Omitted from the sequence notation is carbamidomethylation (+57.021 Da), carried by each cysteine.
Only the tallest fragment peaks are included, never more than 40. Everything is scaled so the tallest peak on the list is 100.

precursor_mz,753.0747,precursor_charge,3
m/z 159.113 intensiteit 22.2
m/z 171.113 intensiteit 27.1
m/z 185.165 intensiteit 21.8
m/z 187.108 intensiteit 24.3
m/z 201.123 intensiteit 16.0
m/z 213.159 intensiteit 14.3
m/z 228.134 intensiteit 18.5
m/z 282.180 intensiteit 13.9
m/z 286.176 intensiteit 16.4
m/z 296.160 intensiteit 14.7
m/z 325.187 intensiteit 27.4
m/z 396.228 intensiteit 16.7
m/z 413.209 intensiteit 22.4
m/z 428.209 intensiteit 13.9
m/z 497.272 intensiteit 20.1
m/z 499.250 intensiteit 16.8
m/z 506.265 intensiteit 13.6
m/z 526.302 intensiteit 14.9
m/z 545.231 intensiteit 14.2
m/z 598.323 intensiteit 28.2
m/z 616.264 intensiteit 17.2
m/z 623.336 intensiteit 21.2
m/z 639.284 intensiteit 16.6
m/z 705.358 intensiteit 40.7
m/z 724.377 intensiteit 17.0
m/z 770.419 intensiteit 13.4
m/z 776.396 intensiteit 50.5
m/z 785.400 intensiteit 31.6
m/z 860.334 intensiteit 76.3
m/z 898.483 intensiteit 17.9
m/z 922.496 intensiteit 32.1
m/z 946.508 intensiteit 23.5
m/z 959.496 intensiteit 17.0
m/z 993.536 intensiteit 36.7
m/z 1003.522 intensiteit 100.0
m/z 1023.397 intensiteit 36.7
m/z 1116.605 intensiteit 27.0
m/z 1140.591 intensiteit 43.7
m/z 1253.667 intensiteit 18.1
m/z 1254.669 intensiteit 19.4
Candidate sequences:
1. VAAGDLAPINAFIGGLAAQEVMK at M+1 [very likely]
Modified residues: none; Theoretical neutral mass: 2255.1984 Da; Intensity explained: 49%; Bond coverage: 10 of 22; From protein: Ubiquitin-like modifier-activating enzyme 1 (UBA1, P22314); Location: 389-411; Measured neutral mass: 2256.202 Da (M+1 peak)
Peaks accounted for:
- y10, 1003.522
- y7, 776.396
- b12, 1140.591
- y6, 705.358
- b11, 993.536
- b10, 922.496
- b7, 598.323
- internal PIN, 325.187
- b2, 171.113
- y11, 1116.605
- y9, 946.508
- y12-H2O++, 623.336
- internal IN, 228.134
- internal LAP, 282.180
- y4, 506.265

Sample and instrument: The specimen is from Homo sapiens. Recorded for this sample: material: lung tissue; clinical group: lung adenocarcinoma tumor; method: nanoLC-MS/MS, Q Exactive Plus, data-dependent, label-free. Spectra were acquired by HCD fragmentation.